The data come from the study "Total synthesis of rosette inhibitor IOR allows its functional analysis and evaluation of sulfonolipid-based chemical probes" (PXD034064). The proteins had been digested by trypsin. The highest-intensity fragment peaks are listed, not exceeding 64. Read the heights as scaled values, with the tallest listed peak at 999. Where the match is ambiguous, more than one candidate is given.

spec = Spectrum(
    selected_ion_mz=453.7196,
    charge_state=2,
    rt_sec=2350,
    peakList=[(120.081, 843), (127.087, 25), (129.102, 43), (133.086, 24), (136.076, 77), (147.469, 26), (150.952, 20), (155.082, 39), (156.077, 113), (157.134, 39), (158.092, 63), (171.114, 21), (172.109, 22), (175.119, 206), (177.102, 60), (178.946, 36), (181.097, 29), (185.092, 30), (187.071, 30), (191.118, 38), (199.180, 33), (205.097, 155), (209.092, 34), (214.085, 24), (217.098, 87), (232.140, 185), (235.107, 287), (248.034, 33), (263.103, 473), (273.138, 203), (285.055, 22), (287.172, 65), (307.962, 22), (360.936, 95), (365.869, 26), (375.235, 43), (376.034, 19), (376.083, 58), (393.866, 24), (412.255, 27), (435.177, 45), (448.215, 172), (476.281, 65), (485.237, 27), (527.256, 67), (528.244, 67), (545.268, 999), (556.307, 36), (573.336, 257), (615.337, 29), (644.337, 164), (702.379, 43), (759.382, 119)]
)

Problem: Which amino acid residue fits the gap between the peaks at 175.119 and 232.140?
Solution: Gap: 57.021 | Match: glycine (G) | Residue mass: 57.021

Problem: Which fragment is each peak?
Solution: 120.081 (immonium F), 158.092 (y1-NH3+), 175.119 (y1+), 185.092 (internal PS), 187.071 (internal EG), 232.140 (y2+), 235.107 (a2+), 263.103 (b2+), 273.138 (y5++), 448.215 (y4+), 527.256 (y5-H2O+), 528.244 (b5-H2O+), 545.268 (y5+), 644.337 (y6+)

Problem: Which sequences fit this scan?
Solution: FDVPSEGR - 0.98

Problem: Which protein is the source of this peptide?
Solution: protein-tyrosine-phosphatase (PTSG_13149, F2USN3, Salpingoeca rosetta), residues 669 to 676; it is shared, with other genes numbering 1.

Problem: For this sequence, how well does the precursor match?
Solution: The computed m/z is 453.7194; the error is therefore +0.4 ppm.

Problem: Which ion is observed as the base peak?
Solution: You are looking at y5+ at m/z 545.268, which corresponds to the last 5 residues (PSEGR), charge 1+.